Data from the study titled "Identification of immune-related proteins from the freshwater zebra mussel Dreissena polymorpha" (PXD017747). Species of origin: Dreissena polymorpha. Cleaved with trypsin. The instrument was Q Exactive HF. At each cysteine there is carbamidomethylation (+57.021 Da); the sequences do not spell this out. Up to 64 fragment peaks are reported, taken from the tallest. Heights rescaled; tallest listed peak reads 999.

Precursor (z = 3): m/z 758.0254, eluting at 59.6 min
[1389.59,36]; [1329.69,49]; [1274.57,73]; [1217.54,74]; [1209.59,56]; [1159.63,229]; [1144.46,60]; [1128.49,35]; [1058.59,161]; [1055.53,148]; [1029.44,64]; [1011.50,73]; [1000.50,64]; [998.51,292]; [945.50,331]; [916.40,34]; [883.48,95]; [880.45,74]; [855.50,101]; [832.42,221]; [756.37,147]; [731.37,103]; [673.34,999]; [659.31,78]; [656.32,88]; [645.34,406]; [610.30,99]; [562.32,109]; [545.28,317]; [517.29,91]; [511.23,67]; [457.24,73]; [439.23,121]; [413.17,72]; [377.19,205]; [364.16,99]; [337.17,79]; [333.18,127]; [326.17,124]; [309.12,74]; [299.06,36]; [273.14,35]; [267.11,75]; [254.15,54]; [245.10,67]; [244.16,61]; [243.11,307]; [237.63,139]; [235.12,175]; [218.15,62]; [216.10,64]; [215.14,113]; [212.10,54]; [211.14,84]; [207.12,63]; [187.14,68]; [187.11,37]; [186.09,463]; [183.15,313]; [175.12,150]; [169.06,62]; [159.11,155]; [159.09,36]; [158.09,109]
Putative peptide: RGYPAQPIDGPGFCPHEFVQ, probability 0.99
Chemical formula: C103H146N28O29S; Theoretical neutral mass: 2271.0531 Da; Explained intensity: 43%; Bond coverage: 11 of 19; Protein's organism: Dreissena polymorpha; Specificity: one end was not made by the enzyme; Order taken from the database: R1-Y3, P7-I8, P11-G12, H16-Q20
Annotated peaks: 212.10 int(GPG), 237.63 b4 2+, 273.14 b5 2+, 337.17 b6 2+, 364.16 int(PHE), 377.19 b3, 511.23 int(PHEF), 517.29 a5, 545.28 b5, 610.30 int(PHEFV), 645.34 a6, 656.32 b6-NH3, 659.31 y5, 673.34 b6, 756.37 y6, 883.48 b8, 916.40 y7, 998.51 b9, 1055.53 b10, 1209.59 b12, 1217.54 y10, 1274.57 y11, 1389.59 y12